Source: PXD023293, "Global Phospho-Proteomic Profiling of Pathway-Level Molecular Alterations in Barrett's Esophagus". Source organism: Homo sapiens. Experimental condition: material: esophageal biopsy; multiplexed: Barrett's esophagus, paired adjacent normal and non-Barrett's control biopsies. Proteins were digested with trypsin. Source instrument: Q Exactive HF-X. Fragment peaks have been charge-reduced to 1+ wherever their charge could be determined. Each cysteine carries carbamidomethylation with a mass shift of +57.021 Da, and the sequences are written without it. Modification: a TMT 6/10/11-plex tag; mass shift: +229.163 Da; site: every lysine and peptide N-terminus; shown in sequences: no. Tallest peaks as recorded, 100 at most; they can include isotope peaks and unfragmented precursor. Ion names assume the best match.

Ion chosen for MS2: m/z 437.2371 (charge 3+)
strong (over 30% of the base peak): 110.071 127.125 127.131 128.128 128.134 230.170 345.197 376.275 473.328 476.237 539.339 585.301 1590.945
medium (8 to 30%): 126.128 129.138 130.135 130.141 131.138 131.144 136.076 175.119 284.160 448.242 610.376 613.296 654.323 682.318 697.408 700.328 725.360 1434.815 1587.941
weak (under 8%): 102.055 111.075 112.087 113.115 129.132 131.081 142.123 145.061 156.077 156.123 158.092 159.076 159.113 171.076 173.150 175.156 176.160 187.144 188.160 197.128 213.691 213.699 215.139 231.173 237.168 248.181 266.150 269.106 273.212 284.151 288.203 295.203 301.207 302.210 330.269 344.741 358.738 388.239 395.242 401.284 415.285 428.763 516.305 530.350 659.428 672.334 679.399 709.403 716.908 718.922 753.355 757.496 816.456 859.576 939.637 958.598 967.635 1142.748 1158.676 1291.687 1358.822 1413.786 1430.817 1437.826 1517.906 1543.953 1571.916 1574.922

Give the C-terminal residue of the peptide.
It is lysine (K).

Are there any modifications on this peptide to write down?
None to report.

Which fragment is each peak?
* 376.275 = y1
* 539.339 = y2
* 610.376 = y3
* 697.408 = y4
* 345.197 = b1
* 476.237 = b2
* 613.296 = b3
* 700.328 = b4
* 679.399 = y4-H2O
* 816.456 = y5-H2O
* 682.318 = b4-H2O
* 753.355 = b5-H2O
* 448.242 = a2
* 585.301 = a3
* 672.334 = a4
* 131.081 = int(SA-CO)
* 159.076 = int(SA)
* 269.106 = int(MH)
* 110.071 = imm H
* 136.076 = imm Y
* 230.170 = whole tag
* 126.128 = tag reporter
* 127.125 = tag reporter
* 127.131 = tag reporter
* 128.128 = tag reporter
* 128.134 = tag reporter
* 129.132 = tag reporter
* 129.138 = tag reporter
* 130.135 = tag reporter
* 130.141 = tag reporter
* 131.138 = tag reporter
* 131.144 = tag reporter
* 111.075 = imm H iso1
* 231.173 = whole tag iso1

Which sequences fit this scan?
DMHSAYK - 99%